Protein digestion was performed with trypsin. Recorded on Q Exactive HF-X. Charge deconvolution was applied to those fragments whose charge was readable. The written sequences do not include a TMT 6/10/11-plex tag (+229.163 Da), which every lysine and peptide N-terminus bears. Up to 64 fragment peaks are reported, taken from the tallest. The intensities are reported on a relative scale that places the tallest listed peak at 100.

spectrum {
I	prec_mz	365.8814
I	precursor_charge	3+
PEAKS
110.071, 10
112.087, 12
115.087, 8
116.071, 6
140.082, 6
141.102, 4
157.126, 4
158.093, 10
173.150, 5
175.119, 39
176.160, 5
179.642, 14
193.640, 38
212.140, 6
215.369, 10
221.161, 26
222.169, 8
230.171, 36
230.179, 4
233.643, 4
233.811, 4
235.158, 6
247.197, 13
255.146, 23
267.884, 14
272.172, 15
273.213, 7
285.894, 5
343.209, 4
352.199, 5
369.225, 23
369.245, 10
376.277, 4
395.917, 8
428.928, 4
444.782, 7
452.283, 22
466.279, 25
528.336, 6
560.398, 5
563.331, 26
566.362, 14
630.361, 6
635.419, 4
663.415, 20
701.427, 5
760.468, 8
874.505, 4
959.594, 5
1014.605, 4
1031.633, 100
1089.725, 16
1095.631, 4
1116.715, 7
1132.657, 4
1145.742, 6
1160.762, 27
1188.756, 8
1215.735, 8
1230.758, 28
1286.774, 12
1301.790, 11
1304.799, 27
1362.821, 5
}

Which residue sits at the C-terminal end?
Residue: arginine (R).

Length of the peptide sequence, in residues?
Its length is 7 residues.

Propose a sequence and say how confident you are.
RM[Oxidation]PPPPR - 0.99

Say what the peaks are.
m/z 175.119: y1
m/z 193.640: b1++
m/z 230.171: cleaved tag
m/z 563.331: y5
m/z 466.279: y4
m/z 255.146: y2-NH3
m/z 369.225: y3
m/z 663.415: b4-CH4SO
m/z 272.172: y2
m/z 566.362: b3-CH4SO
m/z 112.087: immonium R-NH3
m/z 158.093: y1-NH3
m/z 760.468: b5-CH4SO
m/z 630.361: b3
m/z 352.199: y3-NH3
m/z 233.643: y4++
m/z 1095.631: precursor